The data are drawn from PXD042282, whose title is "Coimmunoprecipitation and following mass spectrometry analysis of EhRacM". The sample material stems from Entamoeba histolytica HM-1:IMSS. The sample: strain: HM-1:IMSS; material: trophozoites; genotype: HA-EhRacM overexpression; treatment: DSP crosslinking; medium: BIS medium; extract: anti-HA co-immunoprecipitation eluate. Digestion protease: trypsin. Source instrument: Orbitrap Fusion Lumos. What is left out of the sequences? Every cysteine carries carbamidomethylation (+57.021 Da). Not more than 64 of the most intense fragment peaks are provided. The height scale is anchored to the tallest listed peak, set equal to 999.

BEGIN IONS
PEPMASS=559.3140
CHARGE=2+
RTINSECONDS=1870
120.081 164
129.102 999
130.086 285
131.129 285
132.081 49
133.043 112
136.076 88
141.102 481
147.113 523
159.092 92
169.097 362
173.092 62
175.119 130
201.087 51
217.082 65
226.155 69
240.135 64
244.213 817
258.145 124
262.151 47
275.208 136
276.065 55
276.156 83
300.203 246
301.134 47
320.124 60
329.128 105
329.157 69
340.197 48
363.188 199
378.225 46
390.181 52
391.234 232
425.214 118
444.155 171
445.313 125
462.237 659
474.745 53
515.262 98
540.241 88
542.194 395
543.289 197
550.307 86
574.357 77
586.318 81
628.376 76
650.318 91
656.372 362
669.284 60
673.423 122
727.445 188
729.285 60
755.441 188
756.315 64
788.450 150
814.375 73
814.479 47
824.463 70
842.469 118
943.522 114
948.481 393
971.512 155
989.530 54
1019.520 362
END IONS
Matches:
#1 RGDTIIVSEK (99%)
Monoisotopic mass: 1116.6139 Da
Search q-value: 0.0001
Organism: Entamoeba histolytica
Measured neutral mass: 1116.613 Da
Residues whose order the peaks leave open: R1-D3, T4-I5
Peak labels:
147.113,y1+
276.156,y2+
363.188,y3+
329.157,b3+
543.289,b5+
656.372,b6+
755.441,b7+
378.225,b7++
842.469,b8+
971.512,b9+
129.102,y1-H2O+
130.086,y1-NH3+
258.145,y2-H2O+
824.463,b8-H2O+
628.376,a6+
727.445,a7+
814.479,a8+
943.522,a9+
550.307,prec-H2O++